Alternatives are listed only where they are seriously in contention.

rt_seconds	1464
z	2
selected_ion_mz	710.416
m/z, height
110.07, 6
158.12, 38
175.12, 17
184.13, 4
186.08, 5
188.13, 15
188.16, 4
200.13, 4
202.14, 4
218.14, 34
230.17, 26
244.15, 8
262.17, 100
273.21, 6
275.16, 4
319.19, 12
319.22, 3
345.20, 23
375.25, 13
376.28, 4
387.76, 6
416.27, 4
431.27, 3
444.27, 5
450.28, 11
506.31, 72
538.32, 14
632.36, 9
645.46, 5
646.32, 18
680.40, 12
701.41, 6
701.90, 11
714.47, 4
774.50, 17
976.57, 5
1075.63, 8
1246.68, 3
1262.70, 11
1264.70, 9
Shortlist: {"[TMT6plex]-DVSDEK[TMT6plex]LR": 0.99}
Elemental formula: C55[13C]8H108N14[15N]2O20
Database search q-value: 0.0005
Peak annotations:
ion	m/z
y1	175.12
tag ion	230.17
b1	345.20
y4^2	387.76
a2	416.27
b2	444.27
y7^2	538.32
y3	645.46
b4	646.32
prec-H2O^2	701.41
prec-NH3^2	701.90
y4	774.50
y6	976.57
y7	1075.63

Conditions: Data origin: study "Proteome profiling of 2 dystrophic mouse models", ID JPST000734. Sampled organism(s): Mus musculus. Experimental condition: strain: C57BL/6 background; material: tibialis anterior muscle; health: mixed: healthy and Duchenne muscular dystrophy models; multiplexed genotypes: wild type, mdx, mdx52 (3 mice each); fraction: IEF fraction 45. Protease: trypsin. Mass spectrometer Q Exactive, fragmentation HCD.